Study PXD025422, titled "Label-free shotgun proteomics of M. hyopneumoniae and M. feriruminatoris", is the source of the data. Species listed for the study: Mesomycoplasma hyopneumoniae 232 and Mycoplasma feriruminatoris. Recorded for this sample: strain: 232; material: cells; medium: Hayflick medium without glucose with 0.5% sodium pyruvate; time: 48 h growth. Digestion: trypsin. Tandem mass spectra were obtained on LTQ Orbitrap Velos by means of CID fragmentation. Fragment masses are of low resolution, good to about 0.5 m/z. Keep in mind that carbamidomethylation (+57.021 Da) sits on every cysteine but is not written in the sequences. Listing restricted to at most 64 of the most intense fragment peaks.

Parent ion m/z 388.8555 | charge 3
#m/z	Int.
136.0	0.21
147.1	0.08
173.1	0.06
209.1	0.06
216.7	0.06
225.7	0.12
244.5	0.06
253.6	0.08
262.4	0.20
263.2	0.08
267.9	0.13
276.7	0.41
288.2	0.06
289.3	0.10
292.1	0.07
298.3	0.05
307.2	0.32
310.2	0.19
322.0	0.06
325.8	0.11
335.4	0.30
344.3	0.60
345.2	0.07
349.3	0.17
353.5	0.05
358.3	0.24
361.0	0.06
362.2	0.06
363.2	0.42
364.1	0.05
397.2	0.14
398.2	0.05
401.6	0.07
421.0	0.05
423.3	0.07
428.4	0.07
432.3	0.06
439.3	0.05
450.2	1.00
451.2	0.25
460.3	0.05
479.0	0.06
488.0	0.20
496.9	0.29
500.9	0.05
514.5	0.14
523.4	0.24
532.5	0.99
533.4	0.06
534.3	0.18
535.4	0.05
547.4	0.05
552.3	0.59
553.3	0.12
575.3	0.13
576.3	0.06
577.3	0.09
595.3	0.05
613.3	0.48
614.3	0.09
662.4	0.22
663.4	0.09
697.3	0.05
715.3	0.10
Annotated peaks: 147.1 (y1); 363.2 (y3); 450.2 (y4); 225.7 (y4^2); 613.3 (y5); 307.2 (y5^2); 428.4 (y7^2); 496.9 (y8^2); 532.5 (y9^2); 173.1 (b2); 310.2 (b3); 423.3 (b4); 552.3 (b5); 276.7 (b5^2); 715.3 (b6); 358.3 (b6^2); 432.3 (y4-H2O); 595.3 (y5-H2O); 523.4 (y9-H2O^2); 534.3 (b5-H2O); 267.9 (b5-H2O^2); 697.3 (b6-H2O); 349.3 (b6-H2O^2 or y9-H2O^3); 136.0 (Y immonium); 364.1 (y3 isotope); 451.2 (y4 isotope); 535.4 (b5-H2O isotope); 553.3 (b5 isotope); 614.3 (y5 isotope)
Ranking: {"TAHIEYSTDK": "very high, 99%"}
PTMs: none | Molecular formula: C50H77N13O19 | Precursor error: -1.0 ppm | Intensity explained: 66% | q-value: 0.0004 | From protein: Elongation factor Tu (tuf, Q600B6) | Organism: Mesomycoplasma hyopneumoniae | Neutral mass: 1163.545 Da | Peptide ends: one end was not made by the enzyme | Order not shown by the fragments: T8-D9